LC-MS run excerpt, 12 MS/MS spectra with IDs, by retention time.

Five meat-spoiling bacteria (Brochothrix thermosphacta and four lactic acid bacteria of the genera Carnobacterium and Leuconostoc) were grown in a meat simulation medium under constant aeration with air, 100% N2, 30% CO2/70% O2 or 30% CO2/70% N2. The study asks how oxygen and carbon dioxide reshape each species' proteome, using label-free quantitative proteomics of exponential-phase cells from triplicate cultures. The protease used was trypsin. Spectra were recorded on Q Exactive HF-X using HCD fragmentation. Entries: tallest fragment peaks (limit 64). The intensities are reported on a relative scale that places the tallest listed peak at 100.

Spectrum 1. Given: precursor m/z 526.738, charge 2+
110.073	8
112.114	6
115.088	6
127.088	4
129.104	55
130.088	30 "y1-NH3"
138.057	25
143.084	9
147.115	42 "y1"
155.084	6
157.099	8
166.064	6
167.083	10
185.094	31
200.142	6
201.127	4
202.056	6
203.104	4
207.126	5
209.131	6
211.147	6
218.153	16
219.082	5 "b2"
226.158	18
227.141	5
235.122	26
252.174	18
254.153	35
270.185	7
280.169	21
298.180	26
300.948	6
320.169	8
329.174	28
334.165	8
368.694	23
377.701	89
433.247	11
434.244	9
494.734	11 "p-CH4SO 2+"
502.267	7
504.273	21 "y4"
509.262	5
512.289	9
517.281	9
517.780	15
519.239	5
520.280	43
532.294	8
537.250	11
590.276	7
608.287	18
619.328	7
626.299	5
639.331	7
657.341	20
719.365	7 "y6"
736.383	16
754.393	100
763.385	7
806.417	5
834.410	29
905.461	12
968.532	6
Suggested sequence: AM[Oxidation]DTNDIEK (confidence 90%)

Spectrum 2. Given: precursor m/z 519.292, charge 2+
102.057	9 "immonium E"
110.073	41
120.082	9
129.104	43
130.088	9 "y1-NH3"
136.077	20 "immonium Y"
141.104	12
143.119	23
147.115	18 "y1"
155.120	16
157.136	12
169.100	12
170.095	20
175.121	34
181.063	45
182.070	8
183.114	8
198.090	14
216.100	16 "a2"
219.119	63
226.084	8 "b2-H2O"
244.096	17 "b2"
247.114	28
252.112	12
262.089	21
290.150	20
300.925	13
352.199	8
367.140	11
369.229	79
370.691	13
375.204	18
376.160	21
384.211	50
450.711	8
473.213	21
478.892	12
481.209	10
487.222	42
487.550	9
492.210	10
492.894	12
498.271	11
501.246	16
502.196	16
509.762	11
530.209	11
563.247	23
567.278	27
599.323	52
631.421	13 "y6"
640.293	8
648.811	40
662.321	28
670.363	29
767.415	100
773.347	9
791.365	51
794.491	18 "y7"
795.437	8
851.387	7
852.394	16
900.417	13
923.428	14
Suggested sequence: NEYAATIKK (confidence 90%)

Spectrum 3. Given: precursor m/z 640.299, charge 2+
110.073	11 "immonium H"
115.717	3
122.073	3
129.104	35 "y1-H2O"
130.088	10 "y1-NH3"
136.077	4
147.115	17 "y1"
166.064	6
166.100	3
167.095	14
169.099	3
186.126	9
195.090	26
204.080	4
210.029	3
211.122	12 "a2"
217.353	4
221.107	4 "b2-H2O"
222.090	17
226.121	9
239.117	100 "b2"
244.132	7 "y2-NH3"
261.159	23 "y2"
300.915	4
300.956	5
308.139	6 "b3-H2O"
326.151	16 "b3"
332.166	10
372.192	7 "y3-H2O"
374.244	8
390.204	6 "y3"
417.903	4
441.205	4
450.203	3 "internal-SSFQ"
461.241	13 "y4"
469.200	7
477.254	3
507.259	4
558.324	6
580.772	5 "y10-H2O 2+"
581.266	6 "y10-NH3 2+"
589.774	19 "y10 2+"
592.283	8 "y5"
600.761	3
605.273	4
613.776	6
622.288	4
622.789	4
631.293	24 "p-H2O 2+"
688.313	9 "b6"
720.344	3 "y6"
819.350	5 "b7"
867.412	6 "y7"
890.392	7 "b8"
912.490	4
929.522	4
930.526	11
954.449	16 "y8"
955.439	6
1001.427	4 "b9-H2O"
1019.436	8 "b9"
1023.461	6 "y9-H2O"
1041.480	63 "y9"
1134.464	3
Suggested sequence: THSSFQMAENK (confidence 99%)

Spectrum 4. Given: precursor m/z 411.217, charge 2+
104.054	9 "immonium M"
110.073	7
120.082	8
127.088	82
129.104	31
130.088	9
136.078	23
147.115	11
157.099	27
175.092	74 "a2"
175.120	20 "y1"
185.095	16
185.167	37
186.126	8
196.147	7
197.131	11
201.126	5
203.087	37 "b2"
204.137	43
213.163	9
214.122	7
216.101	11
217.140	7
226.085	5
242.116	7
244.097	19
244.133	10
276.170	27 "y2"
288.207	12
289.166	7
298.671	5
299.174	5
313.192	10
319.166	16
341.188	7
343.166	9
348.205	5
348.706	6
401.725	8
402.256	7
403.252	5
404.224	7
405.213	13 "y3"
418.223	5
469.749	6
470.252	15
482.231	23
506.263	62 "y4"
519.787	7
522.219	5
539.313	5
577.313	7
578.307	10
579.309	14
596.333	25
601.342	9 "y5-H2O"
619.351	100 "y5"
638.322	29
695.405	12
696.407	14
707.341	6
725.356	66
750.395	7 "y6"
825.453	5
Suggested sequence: AMLTETR (confidence 99%)

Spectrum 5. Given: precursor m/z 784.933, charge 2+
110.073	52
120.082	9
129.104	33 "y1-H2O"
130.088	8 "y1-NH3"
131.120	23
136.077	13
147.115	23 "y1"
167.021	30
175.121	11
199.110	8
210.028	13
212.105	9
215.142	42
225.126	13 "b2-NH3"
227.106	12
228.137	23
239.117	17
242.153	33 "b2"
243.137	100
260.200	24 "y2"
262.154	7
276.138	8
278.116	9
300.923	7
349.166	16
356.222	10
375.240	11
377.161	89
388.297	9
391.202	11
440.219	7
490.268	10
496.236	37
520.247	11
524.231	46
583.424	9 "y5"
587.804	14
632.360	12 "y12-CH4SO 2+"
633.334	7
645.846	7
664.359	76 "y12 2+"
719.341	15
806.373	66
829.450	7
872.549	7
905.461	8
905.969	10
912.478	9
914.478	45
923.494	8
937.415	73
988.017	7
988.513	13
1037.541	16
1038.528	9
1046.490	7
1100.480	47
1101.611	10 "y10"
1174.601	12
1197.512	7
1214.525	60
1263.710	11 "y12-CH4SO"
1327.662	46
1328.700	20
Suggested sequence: LQPENDAM[Oxidation]APIILK (confidence 90%)
Likely co-fragmented peptide: IEINYMSNDDLSR, 2+, precursor 785.37. Ions: y1 175.121, b2 243.137, y2 262.154, b3 356.222, y3 375.240, y4 490.268, b5 633.334, y6 719.341, y7 806.373, y8 937.415, y9 1100.480, y10 1214.525

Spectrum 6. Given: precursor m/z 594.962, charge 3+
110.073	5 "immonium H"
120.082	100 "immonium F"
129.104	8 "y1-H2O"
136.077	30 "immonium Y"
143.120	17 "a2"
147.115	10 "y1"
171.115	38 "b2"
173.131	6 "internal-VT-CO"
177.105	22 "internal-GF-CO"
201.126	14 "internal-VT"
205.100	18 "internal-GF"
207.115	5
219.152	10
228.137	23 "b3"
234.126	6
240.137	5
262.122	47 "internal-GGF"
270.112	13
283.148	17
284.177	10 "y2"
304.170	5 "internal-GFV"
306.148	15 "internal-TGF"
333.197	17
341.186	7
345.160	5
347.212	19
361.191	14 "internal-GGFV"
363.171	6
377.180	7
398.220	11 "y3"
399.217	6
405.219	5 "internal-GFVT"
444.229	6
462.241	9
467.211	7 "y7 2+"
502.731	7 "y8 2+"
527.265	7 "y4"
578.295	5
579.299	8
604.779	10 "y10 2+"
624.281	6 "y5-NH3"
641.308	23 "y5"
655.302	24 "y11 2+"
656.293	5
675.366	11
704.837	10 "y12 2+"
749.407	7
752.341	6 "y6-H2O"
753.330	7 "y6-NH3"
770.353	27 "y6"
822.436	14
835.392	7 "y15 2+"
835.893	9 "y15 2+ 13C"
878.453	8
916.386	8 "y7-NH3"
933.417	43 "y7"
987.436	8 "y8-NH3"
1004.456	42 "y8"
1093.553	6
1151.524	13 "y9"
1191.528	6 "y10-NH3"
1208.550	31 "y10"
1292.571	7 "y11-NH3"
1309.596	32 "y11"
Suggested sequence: IGGFVTGFAYENENHK (confidence 99%)

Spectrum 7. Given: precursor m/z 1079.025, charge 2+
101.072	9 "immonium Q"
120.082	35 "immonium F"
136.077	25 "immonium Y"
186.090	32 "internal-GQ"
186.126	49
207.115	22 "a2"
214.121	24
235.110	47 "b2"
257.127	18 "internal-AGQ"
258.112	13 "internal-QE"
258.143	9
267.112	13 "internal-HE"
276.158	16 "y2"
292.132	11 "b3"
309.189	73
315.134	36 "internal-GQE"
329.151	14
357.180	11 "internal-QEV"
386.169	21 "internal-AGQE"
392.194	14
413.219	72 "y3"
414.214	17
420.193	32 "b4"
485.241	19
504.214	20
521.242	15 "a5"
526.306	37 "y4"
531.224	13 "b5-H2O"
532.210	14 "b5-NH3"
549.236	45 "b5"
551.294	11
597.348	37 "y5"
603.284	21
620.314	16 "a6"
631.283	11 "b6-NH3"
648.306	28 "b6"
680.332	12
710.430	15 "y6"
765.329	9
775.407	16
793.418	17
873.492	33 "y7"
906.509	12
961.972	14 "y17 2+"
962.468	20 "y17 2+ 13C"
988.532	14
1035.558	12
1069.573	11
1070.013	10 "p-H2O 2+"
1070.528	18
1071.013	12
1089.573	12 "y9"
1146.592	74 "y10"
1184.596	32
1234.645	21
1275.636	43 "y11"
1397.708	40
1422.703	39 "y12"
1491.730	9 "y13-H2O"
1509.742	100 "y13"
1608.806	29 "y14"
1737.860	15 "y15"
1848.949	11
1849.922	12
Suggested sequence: YAGQEVSFEGTDYLALHEK (confidence 99%)

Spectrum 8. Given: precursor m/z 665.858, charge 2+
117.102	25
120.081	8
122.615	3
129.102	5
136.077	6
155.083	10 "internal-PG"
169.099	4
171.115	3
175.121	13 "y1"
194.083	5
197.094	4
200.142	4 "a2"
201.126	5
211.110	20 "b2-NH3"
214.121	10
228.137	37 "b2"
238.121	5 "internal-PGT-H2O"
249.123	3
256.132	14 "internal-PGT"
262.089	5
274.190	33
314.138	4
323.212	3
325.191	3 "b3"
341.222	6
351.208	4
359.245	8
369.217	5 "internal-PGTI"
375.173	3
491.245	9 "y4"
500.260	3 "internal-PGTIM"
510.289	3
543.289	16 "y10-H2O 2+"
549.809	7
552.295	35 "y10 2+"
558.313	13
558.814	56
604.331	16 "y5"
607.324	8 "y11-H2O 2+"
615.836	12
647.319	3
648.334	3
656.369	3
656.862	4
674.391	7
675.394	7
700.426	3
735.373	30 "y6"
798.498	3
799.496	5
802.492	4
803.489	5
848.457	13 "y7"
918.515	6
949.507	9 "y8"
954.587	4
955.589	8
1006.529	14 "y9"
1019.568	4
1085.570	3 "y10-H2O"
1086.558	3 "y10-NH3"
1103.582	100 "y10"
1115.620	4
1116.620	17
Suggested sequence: VQPGTIMLNMAR (confidence 99%)

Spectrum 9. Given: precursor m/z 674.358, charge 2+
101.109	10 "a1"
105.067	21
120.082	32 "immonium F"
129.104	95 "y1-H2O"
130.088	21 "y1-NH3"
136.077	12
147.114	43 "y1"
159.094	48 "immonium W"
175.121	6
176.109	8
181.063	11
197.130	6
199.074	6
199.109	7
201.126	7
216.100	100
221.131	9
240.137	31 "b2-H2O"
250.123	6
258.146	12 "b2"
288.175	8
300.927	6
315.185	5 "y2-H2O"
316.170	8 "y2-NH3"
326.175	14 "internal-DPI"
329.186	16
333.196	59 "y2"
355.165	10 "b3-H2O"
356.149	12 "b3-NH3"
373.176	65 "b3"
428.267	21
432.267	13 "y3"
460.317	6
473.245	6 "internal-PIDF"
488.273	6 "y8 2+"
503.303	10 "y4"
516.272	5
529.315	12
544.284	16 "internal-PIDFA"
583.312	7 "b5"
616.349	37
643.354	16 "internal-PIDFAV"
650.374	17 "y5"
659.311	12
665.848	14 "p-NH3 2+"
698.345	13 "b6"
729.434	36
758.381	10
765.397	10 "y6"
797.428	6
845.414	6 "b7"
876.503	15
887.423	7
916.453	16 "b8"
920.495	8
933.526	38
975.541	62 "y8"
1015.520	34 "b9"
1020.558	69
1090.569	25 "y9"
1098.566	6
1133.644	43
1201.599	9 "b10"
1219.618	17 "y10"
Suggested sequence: KEDPIDFAVWK (confidence 99%)
Likely co-fragmented peptide: SQLSGFLSTPVGR, 2+, precursor 674.87. Ions: y1 175.121, b2 216.100, b3 329.186, y4 428.267, y5 529.315, y6 616.349, y7 729.434, y8 876.503, y9 933.526, y10 1020.558, y11 1133.644

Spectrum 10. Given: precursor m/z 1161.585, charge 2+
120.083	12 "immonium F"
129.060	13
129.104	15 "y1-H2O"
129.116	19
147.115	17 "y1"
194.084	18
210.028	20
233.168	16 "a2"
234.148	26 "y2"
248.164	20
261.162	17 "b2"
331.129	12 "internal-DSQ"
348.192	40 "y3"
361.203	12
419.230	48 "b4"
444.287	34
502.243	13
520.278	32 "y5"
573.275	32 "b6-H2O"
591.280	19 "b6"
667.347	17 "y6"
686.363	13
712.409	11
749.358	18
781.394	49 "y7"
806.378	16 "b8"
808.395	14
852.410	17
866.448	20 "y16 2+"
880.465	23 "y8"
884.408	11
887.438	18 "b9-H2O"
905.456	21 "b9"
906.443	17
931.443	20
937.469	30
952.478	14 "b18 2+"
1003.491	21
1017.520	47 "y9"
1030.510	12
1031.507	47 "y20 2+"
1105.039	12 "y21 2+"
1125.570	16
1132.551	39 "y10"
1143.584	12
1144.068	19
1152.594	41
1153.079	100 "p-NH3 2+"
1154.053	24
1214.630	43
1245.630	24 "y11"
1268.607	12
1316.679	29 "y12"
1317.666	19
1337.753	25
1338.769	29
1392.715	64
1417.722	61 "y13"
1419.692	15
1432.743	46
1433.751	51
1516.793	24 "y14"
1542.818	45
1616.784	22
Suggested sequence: LFGTGDSQVTALDHVNFTANSK (confidence 99%)

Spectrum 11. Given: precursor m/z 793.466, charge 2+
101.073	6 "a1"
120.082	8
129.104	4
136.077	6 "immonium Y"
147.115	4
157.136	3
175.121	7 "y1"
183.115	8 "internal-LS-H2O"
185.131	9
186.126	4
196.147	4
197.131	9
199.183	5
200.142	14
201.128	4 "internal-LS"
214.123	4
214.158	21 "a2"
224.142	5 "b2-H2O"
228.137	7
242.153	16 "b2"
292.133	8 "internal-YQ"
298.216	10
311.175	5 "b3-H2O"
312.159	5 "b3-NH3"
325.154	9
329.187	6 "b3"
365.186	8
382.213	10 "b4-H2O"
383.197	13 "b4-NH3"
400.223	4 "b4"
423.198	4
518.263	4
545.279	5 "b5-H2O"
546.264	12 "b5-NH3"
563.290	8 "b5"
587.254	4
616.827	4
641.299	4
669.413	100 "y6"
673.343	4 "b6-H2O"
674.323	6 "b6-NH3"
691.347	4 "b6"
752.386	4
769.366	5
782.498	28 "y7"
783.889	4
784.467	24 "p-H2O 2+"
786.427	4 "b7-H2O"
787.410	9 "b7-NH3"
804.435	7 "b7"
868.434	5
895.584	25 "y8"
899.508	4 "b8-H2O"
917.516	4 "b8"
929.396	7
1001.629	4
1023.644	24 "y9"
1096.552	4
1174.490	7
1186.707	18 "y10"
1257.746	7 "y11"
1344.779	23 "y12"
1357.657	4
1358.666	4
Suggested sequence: QLSAYQLIPGQVLR (confidence 99%)
Likely co-fragmented peptide: QVNFDLVQFAM[Oxidation]EK, 2+, precursor 792.90. Ions: y1 147.115, b2 228.137, y3 423.198, y6 769.366, y7 868.434, y9 1096.552, y11 1357.657

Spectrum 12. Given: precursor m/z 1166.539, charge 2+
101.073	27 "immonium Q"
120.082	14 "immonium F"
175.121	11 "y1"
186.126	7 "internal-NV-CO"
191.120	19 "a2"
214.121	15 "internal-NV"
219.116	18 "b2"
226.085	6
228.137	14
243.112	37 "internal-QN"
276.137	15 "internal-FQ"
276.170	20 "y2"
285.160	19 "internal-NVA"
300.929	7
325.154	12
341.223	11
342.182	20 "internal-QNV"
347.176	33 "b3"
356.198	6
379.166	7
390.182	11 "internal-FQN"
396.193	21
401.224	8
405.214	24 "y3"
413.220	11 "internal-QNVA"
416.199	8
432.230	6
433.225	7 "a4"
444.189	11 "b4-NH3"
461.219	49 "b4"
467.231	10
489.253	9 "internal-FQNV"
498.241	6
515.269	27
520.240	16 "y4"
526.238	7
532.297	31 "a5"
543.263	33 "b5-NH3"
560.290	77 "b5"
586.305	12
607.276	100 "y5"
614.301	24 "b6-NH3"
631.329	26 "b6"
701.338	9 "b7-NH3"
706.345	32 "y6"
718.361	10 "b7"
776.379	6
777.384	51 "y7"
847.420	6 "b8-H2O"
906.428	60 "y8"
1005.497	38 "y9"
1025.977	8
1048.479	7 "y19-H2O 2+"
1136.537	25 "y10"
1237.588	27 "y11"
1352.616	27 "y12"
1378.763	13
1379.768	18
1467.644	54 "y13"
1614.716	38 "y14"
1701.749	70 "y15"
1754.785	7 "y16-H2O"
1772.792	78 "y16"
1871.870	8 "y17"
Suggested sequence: AFQNVASFDDTMVEAVSDETR (confidence 99%)